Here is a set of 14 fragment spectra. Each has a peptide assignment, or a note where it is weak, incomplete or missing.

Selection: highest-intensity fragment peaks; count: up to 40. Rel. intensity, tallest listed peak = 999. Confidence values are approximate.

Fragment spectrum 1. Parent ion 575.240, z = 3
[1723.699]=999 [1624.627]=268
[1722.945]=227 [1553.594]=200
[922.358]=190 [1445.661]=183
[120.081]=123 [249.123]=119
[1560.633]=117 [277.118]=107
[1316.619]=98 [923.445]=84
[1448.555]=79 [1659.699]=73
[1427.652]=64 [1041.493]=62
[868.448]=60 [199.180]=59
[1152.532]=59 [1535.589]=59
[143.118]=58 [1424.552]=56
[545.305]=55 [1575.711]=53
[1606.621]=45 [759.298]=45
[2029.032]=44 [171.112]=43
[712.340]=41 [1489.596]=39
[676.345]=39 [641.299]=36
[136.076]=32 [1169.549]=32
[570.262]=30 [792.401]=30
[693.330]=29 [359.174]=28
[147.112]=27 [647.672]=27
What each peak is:
147.112 → y1 +K
1424.552 → y11
1553.594 → y12 +E
1624.627 → y13 +A
171.112 → b2 +VA
1448.555 → b12
1489.596 → y12-64
1535.589 → y12-18
1560.633 → y13-64
1606.621 → y13-18
143.118 → a2
1723.699 → precursor
120.081 → imm F
Plausible peptides:
1. VAEFTTNLM[Oxidation]EEEEK with a calcium ion in place of two protons (+37.947 Da); the site is not settled: 35%
Neutral mass: 1722.698 Da

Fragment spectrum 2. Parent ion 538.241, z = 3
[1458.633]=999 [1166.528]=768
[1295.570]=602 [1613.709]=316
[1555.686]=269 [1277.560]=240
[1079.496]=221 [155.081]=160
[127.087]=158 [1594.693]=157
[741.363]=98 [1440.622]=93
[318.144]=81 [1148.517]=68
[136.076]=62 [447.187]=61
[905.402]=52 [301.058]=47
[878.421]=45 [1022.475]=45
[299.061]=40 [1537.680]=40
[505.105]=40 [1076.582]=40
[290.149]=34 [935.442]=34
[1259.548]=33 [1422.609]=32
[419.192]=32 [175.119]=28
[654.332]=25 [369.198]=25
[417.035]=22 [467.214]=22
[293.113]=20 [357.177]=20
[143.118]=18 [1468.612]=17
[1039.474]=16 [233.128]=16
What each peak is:
175.119 → y1 +R
369.198 → y3 +GH
654.332 → y6 +S[Formyl]GL
741.363 → y7 +S
878.421 → y8 +H
935.442 → y9 +G
1022.475 → y10 +S
1079.496 → y11 +G
1166.528 → y12 +S
1295.570 → y13 +E
1458.633 → y14 +Y
1555.686 → y15 +P
155.081 → b2 +GP
318.144 → b3 +Y
447.187 → b4 +E
1148.517 → y12-18
1277.560 → y13-18
1440.622 → y14-18
1537.680 → y15-18
127.087 → a2
290.149 → a3
419.192 → a4
293.113 → internal YE
136.076 → imm Y
Plausible peptides:
1. GPYESGSGHSS[Formyl]GLGHR: 85%
Monoisotopic mass: 1611.7026 Da | Share of listed intensity explained: 83% | Protein match: Hornerin (HRNR, Q86YZ3) | Neutral mass: 1611.701 Da

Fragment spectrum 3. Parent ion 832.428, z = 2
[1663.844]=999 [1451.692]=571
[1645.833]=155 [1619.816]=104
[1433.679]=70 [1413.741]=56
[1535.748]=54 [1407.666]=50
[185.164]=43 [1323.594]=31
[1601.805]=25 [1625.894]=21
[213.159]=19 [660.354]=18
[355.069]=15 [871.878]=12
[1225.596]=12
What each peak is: none made
Plausible peptides: unassigned
Neutral mass: 1662.841 Da

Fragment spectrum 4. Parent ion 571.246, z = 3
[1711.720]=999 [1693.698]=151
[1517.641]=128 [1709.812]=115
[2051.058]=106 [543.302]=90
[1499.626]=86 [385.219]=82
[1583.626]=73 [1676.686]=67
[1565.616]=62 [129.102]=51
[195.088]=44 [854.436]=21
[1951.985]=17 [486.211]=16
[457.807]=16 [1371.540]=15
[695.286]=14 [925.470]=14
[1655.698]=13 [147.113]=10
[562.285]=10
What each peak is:
147.113 → y1 +K
1517.641 → y13
195.088 → b2 +GH
1565.616 → b14
129.102 → y1-18
1499.626 → y13-18
1711.720 → precursor
Plausible peptides:
1. GHQDVEAAQAEYVEK + a calcium ion in place of two protons (+37.947 Da) (site open): 40%
Neutral mass: 1710.716 Da

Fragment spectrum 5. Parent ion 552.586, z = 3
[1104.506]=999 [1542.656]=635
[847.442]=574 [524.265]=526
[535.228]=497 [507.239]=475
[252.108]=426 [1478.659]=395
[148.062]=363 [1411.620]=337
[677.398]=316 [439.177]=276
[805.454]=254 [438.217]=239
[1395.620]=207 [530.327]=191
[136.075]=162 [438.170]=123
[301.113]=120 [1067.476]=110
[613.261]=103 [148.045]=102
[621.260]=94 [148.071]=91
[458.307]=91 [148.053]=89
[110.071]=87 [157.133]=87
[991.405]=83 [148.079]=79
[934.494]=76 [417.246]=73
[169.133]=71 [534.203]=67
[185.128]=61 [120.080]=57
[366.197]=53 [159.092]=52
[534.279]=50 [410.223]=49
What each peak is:
458.307 → y4
621.260 → y10^2+
1411.620 → y12 +GI
1542.656 → y13 +M
1478.659 → y13-64
Plausible peptides:
1. IMGIPEDEQM[Oxidation]GLLR with a calcium ion in place of two protons (+37.947 Da) (unlocalised): 25%
2. IM[Oxidation]GIPEDEQMGLLR, carrying a calcium ion in place of two protons (+37.947 Da) at an undetermined site: 5%
Too few site-determining ions to place the modification firmly.
Neutral mass: 1654.736 Da

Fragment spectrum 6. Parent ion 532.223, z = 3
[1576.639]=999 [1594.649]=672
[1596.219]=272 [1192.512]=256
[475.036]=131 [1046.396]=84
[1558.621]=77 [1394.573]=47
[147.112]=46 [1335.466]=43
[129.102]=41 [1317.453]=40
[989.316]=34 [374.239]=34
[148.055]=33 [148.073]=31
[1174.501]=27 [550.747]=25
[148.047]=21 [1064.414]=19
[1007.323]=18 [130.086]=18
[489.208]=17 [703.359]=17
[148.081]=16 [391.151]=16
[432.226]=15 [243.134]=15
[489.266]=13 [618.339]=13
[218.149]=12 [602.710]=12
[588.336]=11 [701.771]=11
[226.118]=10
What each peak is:
147.112 → y1 +K
374.239 → y4 +GGL
489.266 → y5 +D
588.336 → y6 +V
703.359 → y7 +D
1192.512 → y11
1394.573 → y13 +SD
489.208 → y14^3+ +A
1007.323 → b9
1335.466 → b13
129.102 → y1-18
130.086 → y1-17
1174.501 → y11-18
989.316 → b9-18
1317.453 → b13-18
1594.649 → precursor
Plausible peptides:
1. EASDPQPEDVDGGLK, carrying a calcium ion in place of two protons (+37.947 Da) at an undetermined site: 90%
Protein match: F-actin-capping protein subunit alpha-1 (Capza1, P47753) | Protein positions: 104-118 | Neutral mass: 1593.647 Da

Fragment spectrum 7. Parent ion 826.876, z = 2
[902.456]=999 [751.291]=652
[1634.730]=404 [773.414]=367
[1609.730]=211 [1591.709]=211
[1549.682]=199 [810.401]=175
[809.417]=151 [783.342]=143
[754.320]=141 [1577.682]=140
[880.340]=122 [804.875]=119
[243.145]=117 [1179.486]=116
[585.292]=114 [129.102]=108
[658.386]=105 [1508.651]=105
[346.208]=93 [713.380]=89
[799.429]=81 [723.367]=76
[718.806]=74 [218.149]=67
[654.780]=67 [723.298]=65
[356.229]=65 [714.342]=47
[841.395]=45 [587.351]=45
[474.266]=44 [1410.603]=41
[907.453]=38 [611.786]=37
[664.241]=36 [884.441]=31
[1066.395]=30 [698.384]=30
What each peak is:
218.149 → y2 +AK
346.208 → y3 +Q
474.266 → y4 +Q
587.351 → y5 +L
658.386 → y6 +A
773.414 → y7 +D
902.456 → y8 +E
1410.603 → y12
243.145 → b2 +NK
356.229 → b3 +L
751.291 → b6 +ND[Cation:Fe]L
880.340 → b7 +E
1066.395 → b9 +DA
1179.486 → b10 +L
129.102 → y1-18
884.441 → y8-18
723.298 → a6
Plausible peptides:
1. NKLNDLEDALQQAK with an iron(III) ion in place of three protons (+52.911 Da); the site is not settled: 90%
Protein match: Keratin, type II cytoskeletal 1 (KRT1, P04264) | Protein positions: 442-455 | Neutral mass: 1651.737 Da

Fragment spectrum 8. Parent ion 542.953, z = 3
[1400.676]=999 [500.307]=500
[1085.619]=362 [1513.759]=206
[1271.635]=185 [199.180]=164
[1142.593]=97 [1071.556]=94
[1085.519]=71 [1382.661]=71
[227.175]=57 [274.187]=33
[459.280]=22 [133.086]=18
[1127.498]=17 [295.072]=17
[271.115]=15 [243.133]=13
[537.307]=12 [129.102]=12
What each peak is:
274.187 → y2 +VR
1071.556 → y10
1142.593 → y11 +A
1271.635 → y12 +E
1400.676 → y13 +E
1513.759 → y14 +I
227.175 → b2 +II
1382.661 → y13-18
199.180 → a2
243.133 → internal IE
Plausible peptides:
1. IIEEAPAPGINPEVR + a sodium ion in place of a proton (+21.982 Da) (site open): 40%
Neutral mass: 1625.837 Da

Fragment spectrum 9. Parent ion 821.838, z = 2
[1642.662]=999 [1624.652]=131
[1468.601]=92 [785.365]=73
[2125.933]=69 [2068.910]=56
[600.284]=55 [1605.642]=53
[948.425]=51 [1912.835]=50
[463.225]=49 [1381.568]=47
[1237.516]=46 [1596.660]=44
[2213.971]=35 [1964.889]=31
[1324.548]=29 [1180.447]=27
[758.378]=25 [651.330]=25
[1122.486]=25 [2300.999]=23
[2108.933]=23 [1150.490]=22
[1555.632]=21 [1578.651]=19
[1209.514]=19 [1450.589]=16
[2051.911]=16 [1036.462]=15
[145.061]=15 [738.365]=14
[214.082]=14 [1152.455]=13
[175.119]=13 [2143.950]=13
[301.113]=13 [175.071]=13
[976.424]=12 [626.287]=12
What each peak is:
175.119 → y1 +R
463.225 → y5
600.284 → y6 +H
785.365 → y8 +GQ
948.425 → y9 +Y
1122.486 → y11 +SS
1237.516 → y12 +S[Formyl]
1324.548 → y13 +S
1381.568 → y14 +G
1468.601 → y15 +S
1555.632 → y16 +S
175.071 → b2 +SS
1180.447 → b12
1450.589 → y15-18
301.113 → b4-18
1152.455 → a12
1642.662 → precursor
Plausible peptides:
1. SSSGSS[Formyl]SSYGQHGSGSR: 35%
2. SSSGSSS[Formyl]SYGQHGSGSR: 25%
3. SSSGSSSS[Formyl]YGQHGSGSR: 20%
4. SSSGS[Formyl]SSSYGQHGSGSR: 10%
Too few site-determining ions to place the modification firmly.
Protein match: Hornerin (HRNR, Q86YZ3) | Neutral mass: 1641.661 Da

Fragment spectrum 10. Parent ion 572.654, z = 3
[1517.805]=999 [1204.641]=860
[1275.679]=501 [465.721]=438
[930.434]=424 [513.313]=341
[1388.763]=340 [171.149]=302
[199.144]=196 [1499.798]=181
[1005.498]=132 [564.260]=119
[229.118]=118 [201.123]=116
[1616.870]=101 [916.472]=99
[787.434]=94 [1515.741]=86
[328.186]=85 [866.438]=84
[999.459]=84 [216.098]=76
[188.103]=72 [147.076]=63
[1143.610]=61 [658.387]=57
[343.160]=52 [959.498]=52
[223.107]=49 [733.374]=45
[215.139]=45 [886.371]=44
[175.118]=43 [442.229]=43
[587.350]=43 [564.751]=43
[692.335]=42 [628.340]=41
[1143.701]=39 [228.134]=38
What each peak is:
175.118 → y1 +R
513.313 → y4 +PQL
628.340 → y5 +D
1204.641 → y10
1275.679 → y11 +A
1388.763 → y12 +I
1517.805 → y13 +E
1616.870 → y14 +V
199.144 → b2 +VV
328.186 → b3 +E
1499.798 → y13-18
171.149 → a2
201.123 → internal VE-28
229.118 → internal VE
692.335 → internal PATH[Carbamidomethyl]LD
Plausible peptides:
1. VVEIAPATH[Carbamidomethyl]LDPQLR: 70%
Neutral mass: 1714.940 Da

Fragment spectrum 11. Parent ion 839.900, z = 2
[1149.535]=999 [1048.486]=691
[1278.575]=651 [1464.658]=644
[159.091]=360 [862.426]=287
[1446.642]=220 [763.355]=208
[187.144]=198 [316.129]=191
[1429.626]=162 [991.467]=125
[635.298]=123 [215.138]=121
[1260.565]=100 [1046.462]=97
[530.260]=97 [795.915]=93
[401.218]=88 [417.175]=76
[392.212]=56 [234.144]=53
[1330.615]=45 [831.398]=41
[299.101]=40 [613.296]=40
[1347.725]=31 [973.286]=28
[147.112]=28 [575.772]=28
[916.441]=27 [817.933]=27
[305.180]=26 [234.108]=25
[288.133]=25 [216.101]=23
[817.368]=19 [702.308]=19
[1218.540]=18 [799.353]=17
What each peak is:
147.112 → y1 +K
234.144 → y2 +S
305.180 → y3 +A
392.212 → y4 +S
635.298 → y6 +S[Formyl]Q
763.355 → y7 +Q
862.426 → y8 +V
991.467 → y9 +E
1048.486 → y10 +G
1149.535 → y11 +T
1278.575 → y12 +E
1464.658 → y13 +W
215.138 → b2 +TL
401.218 → b3 +W
530.260 → b4 +E
817.368 → b7 +TGE
916.441 → b8 +V
1260.565 → y12-18
1446.642 → y13-18
613.296 → b5-18
799.353 → b7-18
187.144 → a2
288.133 → internal WE-28
316.129 → internal WE
417.175 → internal WET
159.091 → imm W
Plausible peptides:
1. TLWETGEVQS[Formyl]QSASK: 85%
Monoisotopic mass: 1677.7846 Da | Share of listed intensity explained: 89% | Protein match: Lymphocyte-specific protein 1 (Lsp1, P19973) | Protein positions: 256-270 | Neutral mass: 1677.785 Da

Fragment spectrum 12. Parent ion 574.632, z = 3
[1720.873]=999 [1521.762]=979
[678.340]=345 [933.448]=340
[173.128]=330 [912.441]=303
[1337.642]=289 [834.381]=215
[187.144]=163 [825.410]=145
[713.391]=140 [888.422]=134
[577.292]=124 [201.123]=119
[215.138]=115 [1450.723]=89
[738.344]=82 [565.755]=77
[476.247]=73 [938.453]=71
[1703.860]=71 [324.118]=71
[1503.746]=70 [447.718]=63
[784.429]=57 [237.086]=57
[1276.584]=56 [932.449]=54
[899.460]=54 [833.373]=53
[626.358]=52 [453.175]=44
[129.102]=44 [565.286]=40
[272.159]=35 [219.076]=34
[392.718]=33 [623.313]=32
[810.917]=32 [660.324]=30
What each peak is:
626.358 → y5
713.391 → y6 +S
784.429 → y7 +A
392.718 → y7^2+
899.460 → y8 +D
1337.642 → y12
1450.723 → y13 +I
1521.762 → y14 +A
810.917 → y15^2+ +V
201.123 → b2 +TV
272.159 → b3 +A
938.453 → b9
129.102 → y1-18
660.324 → y12-18^2+
1503.746 → y14-18
173.128 → a2
Plausible peptides:
1. TVAIHSDVDASSVH[Carbamidomethyl]VK: 70%
Neutral mass: 1720.874 Da

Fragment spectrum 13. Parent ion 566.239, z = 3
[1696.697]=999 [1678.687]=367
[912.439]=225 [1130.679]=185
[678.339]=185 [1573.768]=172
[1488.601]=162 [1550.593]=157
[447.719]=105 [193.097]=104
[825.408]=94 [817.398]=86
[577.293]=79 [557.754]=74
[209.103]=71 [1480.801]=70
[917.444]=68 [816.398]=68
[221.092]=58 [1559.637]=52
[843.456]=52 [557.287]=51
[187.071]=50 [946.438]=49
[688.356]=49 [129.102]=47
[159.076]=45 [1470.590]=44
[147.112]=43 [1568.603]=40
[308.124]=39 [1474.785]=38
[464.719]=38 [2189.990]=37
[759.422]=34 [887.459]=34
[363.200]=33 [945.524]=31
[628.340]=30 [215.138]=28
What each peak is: none made
Plausible peptides: no peptide assigned
Neutral mass: 1695.695 Da

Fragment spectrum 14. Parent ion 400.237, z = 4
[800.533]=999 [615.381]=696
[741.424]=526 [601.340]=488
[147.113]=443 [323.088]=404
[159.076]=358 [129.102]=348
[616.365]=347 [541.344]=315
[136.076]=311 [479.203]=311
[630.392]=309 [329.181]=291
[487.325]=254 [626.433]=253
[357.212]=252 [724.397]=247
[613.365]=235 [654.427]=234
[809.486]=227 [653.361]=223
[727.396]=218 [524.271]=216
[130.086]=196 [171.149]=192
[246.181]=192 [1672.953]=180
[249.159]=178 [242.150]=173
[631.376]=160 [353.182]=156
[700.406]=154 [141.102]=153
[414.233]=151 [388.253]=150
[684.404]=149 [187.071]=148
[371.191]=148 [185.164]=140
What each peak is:
147.113 → y1 +K
246.181 → y2 +V
487.325 → y4 +LQ
616.365 → y5 +E
613.365 → b5
741.424 → b6 +Q
129.102 → y1-18
130.086 → y1-17
357.212 → y3-17
727.396 → y6-17
724.397 → b6-17
353.182 → internal LQE-18
371.191 → internal LQE
Plausible peptides:
1. [Carbamidomethyl]-KKVEAQLQELQVK: 30%
2. KK[Carbamidomethyl]VEAQLQELQVK: 20%
3. K[Carbamidomethyl]KVEAQLQELQVK: 10%
4. KKVE[Carbamidomethyl]AQLQELQVK: 10%
Too few site-determining ions to place the modification firmly.
Neutral mass: 1596.919 Da

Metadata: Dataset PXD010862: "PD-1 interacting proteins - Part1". Origin (species): Mus musculus. Short-term expanded CD4+ T cells were lysed in n-dodecyl-β-maltoside buffer. Affinity purification was on Strep-Tactin beads with D-biotin elution, then tryptic digestion. Analysis was on an Orbitrap Fusion Lumos using DDA HCD for the spectral library and SWATH-MS for quantification. The proteins were cleaved with trypsin. Instrument for these spectra: Orbitrap Fusion Lumos. Fragment peaks have been charge-reduced to 1+ wherever their charge could be determined.